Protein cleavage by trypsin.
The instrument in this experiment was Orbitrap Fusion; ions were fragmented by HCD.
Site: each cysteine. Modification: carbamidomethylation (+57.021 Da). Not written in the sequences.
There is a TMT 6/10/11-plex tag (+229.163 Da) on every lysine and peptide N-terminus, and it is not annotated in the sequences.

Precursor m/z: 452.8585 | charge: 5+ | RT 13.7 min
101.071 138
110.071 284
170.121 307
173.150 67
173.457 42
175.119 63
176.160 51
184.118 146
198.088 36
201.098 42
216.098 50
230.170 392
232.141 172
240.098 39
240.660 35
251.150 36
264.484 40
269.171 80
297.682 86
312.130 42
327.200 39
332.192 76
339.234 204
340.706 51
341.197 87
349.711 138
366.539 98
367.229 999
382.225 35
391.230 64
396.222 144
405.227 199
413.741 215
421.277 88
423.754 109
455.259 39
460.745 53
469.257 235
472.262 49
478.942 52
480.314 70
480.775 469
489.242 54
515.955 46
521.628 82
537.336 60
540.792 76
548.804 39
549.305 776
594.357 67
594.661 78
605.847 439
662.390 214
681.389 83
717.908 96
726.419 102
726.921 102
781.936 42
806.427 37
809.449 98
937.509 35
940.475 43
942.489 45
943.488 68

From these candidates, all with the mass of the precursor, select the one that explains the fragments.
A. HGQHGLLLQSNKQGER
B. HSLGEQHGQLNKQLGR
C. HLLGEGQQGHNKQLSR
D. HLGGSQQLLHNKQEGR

D, which is HLGGSQQLLHNKQEGR. Number of matched b and y ions: 7 for A, 4 for B, 5 for C and 25 for D.

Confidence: 0.99
What each peak is: {"175.12": "y1", "232.14": "y2", "489.24": "y4", "423.75": "y5 2+", "480.78": "y6 2+", "549.31": "y7 2+", "366.54": "y7 3+", "605.85": "y8 2+", "662.39": "y9 2+", "726.42": "y10 2+", "367.23": "b1", "184.12": "b1 2+", "480.31": "b2", "240.66": "b2 2+", "537.34": "b3", "269.17": "b3 2+", "594.36": "b4", "297.68": "b4 2+", "681.39": "b5", "341.20": "b5 2+", "809.45": "b6", "405.23": "b6 2+", "937.51": "b7", "469.26": "b7 2+", "472.26": "b11 3+", "540.79": "y7-NH3 2+", "717.91": "y10-NH3 2+", "781.94": "y11-NH3 2+", "332.19": "b5-H2O 2+", "396.22": "b6-H2O 2+", "460.75": "b7-NH3 2+", "339.23": "a1", "198.09": "int. SQ-H2O", "216.10": "int. SQ", "251.15": "int. LH", "101.07": "imm Q", "110.07": "imm H", "230.17": "intact tag", "726.92": "y10 2+ isotope"}